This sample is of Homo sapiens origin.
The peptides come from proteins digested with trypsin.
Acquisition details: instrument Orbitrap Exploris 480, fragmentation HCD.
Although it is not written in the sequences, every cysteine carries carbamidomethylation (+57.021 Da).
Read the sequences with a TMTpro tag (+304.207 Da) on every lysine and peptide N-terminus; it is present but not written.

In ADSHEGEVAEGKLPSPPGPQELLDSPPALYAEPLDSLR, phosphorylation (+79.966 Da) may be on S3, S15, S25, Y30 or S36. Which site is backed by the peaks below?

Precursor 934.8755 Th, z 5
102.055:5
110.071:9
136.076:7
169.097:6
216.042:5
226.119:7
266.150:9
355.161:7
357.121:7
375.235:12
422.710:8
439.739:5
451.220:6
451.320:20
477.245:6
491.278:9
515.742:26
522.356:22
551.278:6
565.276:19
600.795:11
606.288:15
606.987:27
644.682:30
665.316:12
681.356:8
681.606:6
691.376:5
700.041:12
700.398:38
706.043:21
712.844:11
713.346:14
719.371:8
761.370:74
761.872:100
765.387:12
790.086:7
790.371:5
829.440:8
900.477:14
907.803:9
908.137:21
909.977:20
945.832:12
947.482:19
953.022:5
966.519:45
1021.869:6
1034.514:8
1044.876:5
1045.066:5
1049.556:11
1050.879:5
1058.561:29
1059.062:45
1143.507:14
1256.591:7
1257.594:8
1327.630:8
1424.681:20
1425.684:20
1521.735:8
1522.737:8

Y30, not S25, is consistent with y13++ at 761.370, y9+ at 1143.507 and y12+ at 1424.681. A modification at Y30 accounts for y3+ at 375.235, y6+ at 700.398 and y8+ at 900.477, whereas one at S36 does not. Checked against b15+++ at 706.043, y13++ at 761.370 and b15++ at 1058.561: Y30 fits, no fit for S15. The location is Y30: ADSHEGEVAEGKLPSPPGPQELLDSPPALY[Phospho]AEPLDSLR.

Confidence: 99%
Identified fragments:
- y3+, 375.235
- y6+, 700.398
- y7+, 829.440
- y8+, 900.477
- y9+, 1143.507
- y10+, 1256.591
- y11+, 1327.630
- y12+, 1424.681
- y12++, 712.844
- y13+, 1521.735
- y13++, 761.370
- b2+, 491.278
- b5++, 422.710
- b6++, 451.220
- b7++, 515.742
- b8++, 565.276
- b9++, 600.795
- b10++, 665.316
- b12++, 909.977
- b12+++, 606.987
- b13++, 966.519
- b13+++, 644.682
- b15++, 1058.561
- b15+++, 706.043
- b21+++, 907.803
- b15-H2O++, 1049.556
- internal-PA, 169.097
- internal-PQ, 226.119
- internal-PPA, 266.150
- internal-PQE, 355.161
- internal-LY[Phospho], 357.121
- internal-PPGPQ, 477.245
- internal-PPGPQE, 606.288
- immonium E, 102.055
- immonium H, 110.071
- immonium Y, 136.076
- immonium Y(ph), 216.042
- y12++ M+1, 713.346
- y13++ M+1, 761.872
- b21+++ M+1, 908.137
- b15++ M+1, 1059.062
- y10+ M+1, 1257.594
- y12+ M+1, 1425.684
- y13+ M+1, 1522.737